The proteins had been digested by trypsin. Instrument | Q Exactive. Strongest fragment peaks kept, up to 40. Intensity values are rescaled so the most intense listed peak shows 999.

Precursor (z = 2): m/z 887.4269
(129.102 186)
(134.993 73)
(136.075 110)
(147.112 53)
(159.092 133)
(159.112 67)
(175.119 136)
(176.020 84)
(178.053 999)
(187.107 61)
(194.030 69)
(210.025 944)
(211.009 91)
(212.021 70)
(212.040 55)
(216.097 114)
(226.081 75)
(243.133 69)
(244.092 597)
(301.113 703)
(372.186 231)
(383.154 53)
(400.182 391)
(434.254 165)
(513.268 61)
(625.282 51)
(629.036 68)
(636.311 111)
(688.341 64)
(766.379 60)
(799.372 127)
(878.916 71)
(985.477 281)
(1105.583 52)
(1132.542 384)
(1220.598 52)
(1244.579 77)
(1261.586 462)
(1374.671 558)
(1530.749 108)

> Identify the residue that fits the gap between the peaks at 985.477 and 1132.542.
The separation is 147.065, consistent with phenylalanine (F) at residue mass 147.068.

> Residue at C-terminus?
Arginine (R).

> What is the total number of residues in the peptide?
15 residues.

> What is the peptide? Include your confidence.
NEGVIEFVSYSDMKR - near certain

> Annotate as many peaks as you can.
175.119 = y1, 434.254 = y3, 636.311 = y5, 799.372 = y6, 985.477 = y8, 1132.542 = y9, 1261.586 = y10, 1374.671 = y11, 1530.749 = y13, 244.092 = b2, 301.113 = b3, 400.182 = b4, 513.268 = b5, 226.081 = b2-H2O, 383.154 = b4-NH3, 625.282 = b6-NH3, 216.097 = a2, 372.186 = a4, 878.916 = parent-NH3^2+, 159.112 = VS-CO internal, 187.107 = VS internal, 243.133 = IE internal, 136.075 = Y immonium

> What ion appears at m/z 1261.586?
m/z 1261.586 represents y10, namely the last 10 residues (EFVSYSDMKR), charge 1+.

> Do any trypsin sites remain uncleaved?
1 (after K14).